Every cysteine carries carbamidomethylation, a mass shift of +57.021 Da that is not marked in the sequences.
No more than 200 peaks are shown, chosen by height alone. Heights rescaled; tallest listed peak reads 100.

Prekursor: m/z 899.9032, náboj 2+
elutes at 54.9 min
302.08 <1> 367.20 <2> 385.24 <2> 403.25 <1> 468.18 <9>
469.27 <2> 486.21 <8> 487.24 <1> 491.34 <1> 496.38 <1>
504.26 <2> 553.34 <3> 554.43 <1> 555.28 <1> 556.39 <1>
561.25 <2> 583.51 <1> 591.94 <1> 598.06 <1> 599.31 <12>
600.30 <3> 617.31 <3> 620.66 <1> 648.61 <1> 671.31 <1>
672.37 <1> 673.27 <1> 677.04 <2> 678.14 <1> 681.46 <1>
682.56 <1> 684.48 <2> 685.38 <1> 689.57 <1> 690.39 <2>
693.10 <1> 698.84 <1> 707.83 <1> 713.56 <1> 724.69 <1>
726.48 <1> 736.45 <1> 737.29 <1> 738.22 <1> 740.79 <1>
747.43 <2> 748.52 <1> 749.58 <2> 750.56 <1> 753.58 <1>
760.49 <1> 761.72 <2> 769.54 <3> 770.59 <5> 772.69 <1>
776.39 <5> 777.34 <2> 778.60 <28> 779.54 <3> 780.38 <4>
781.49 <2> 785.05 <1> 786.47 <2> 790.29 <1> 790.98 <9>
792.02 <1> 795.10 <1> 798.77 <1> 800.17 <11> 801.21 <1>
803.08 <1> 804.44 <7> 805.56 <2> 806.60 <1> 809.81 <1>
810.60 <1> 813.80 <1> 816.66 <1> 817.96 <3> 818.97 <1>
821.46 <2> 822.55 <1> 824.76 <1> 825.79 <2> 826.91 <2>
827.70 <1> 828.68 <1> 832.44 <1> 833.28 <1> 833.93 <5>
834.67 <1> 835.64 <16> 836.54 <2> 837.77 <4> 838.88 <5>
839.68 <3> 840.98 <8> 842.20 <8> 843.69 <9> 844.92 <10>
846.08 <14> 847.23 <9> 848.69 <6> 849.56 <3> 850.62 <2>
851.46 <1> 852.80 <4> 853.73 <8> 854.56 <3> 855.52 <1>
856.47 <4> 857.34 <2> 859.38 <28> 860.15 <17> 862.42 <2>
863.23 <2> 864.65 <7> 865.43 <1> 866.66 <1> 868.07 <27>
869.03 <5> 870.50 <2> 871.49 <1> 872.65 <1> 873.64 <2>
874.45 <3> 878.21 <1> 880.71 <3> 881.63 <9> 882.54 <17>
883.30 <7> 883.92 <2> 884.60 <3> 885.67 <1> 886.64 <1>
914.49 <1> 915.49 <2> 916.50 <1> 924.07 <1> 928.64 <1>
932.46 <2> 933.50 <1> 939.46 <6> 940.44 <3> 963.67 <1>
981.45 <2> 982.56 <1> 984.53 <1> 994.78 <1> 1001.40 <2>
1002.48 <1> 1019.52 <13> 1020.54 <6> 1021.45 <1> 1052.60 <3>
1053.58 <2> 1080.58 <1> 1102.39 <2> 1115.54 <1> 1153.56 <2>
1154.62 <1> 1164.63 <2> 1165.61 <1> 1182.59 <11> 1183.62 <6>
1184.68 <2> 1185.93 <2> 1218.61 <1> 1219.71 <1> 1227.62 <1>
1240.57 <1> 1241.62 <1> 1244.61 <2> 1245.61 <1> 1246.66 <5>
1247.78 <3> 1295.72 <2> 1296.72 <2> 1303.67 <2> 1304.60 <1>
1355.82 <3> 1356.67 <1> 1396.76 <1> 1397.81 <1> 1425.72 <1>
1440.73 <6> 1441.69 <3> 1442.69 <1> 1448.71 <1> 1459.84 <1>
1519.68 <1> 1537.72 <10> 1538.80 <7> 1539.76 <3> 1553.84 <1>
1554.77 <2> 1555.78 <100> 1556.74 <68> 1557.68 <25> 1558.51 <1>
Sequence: [Formyl]-GDTTTLYSQGGHGHDPK
Est. probability: 0.90
Also possible: -
PTMs: formylation on the N-terminus | Elemental formula: C75H111N23O29 | Calculated monoisotopic mass: 1797.7918 Da | Precursor mass error: +0.0 ppm | Intensity explained: 42% | Backbone bonds with an ion: 10 of 16 | Protein: Latent-transforming growth factor beta-binding protein 2 (LTBP2, Q14767) | Position in protein: 376-392 | Precursor neutral mass: 1797.792 Da
Marked peaks: 1555.78 = b15; 1556.74 = b15 iso1; 778.60 = b15++; 1019.52 = y10; 599.31 = b6-H2O; 1182.59 = y11; 800.17 = y15++; 1537.72 = b15-H2O; 790.98 = y15-H2O++; 486.21 = b5-H2O; 804.44 = y8; 1020.54 = y10 iso1; 1440.73 = b14; 1183.62 = y11 iso1; 1246.66 = b12; 780.38 = b7; 617.31 = b6; 600.30 = b6-H2O iso1; 553.34 = y5; 1441.69 = b14 iso1; 1247.78 = b12 iso1; 1052.60 = b10; 747.43 = y7; 786.47 = y8-H2O; 805.56 = y8 iso1; 1295.72 = y12; 1303.67 = b13; 1001.40 = y10-H2O; 1296.72 = y12 iso1; 1053.58 = b10 iso1; 487.24 = b5-H2O iso1; 554.43 = y5 iso1; 1304.60 = b13 iso1; 1002.48 = y10-H2O iso1; 748.52 = y7 iso1

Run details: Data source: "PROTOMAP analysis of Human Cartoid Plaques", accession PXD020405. The origin of the sample is Homo sapiens. Experimental condition: material: carotid atherosclerotic plaque tissue; clinical group: carotid atherosclerosis; method: SDS-PAGE in-gel tryptic digest, label-free LC-MS/MS; fraction: gel band 1. The proteins were cleaved with trypsin. The peptide ions were fragmented by CID. MS2 resolution: low (0.5 m/z tolerance).